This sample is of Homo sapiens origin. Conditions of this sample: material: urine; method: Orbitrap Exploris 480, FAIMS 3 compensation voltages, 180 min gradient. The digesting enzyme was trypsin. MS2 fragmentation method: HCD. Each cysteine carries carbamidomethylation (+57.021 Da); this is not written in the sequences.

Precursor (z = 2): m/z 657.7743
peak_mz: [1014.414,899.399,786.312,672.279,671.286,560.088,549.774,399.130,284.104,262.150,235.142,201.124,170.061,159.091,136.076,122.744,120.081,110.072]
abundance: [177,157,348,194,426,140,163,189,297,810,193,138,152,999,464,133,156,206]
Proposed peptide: WNDLDYMDSR, 99%
PTMs: none | Molecular formula: C56H79N15O20S | Calculated monoisotopic mass: 1313.5347 Da | Mass error: -0.5 ppm | Explained intensity: 72% | Cleavages seen: 5 of 9 | Species: Homo sapiens | Cleavage: one end was not made by the enzyme
Marked peaks: Imm-Y (136.076); Imm-W (159.091); y2+ (262.150); b2-NH3+ (284.104); b3-NH3+ (399.130); y5+ (671.286); y6+ (786.312); y7+ (899.399); y8+ (1014.414)